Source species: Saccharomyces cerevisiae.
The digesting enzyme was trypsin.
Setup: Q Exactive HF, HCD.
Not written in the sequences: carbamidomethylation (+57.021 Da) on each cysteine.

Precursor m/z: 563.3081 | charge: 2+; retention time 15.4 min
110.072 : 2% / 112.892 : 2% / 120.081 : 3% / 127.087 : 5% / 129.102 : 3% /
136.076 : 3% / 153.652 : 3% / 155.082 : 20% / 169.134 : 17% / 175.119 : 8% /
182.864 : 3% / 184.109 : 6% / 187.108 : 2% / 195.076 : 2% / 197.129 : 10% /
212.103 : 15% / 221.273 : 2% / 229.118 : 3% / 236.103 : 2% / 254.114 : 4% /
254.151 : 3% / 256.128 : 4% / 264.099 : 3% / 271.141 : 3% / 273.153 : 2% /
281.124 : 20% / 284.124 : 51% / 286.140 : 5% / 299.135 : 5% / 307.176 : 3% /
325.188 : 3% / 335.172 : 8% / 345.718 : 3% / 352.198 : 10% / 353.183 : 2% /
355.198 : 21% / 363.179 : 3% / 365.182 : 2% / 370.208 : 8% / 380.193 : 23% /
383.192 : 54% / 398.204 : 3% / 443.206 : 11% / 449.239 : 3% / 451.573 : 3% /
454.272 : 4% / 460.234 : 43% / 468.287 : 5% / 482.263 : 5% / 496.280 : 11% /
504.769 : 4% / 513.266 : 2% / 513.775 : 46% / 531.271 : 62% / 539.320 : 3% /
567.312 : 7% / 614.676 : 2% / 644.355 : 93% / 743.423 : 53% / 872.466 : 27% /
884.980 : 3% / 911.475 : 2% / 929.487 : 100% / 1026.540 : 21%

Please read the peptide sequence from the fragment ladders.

Converting the precursor at m/z 563.3081 (2+) to neutral mass gives 1124.602 Da.

y-ion series, C-terminus onward, starting at 19.018 (water plus a proton):
y1 175.119: +156.101 = R
y3 363.179: +188.060 = a gap that fits G + M, or S + T (order open)
y4 460.234: +97.055 = P
y5 531.271: +71.037 = A
y6 644.355: +113.084 = L/I
y7 743.423: +99.068 = V
y8 872.466: +129.043 = E
y9 929.487: +57.021 = G
y10 1026.540: +97.053 = P
The last y ion falls 99.07 short of MH+, which corresponds to V

Stepping through the b ions from the N-terminus, beginning from a proton (1.007):
b2 197.129: +196.122 = a gap that fits P + V (order open)
b3 254.151: +57.022 = G
b4 383.192: +129.041 = E
b5 482.263: +99.071 = V

What the steps support is VPGEVLAP[188.060 Da]R; they leave the rest open. Each L may be isoleucine.

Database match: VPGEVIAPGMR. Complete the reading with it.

- GM: calculated 188.062, observed 188.060
Whole peptide: calculated 1124.601 Da, measured 1124.602.

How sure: 0.99
Fragment ions: 127.087 is PG-CO internal | 155.082 is PG internal | 169.134 is a2 | 175.119 is y1 | 197.129 is b2 | 229.118 is EV internal | 254.151 is b3 | 284.124 is PGE internal | 286.140 is GEV internal | 355.198 is a4 | 363.179 is y3 | 365.182 is b4-H2O | 383.192 is b4 | 443.206 is y4-NH3 | 460.234 is y4 | 482.263 is b5 | 496.280 is PGEVI internal | 504.769 is y10-H2O++ | 513.775 is y10++ | 531.271 is y5 | 567.312 is PGEVIA internal | 644.355 is y6 | 743.423 is y7 | 872.466 is y8 | 911.475 is y9-H2O | 929.487 is y9 | 1026.540 is y10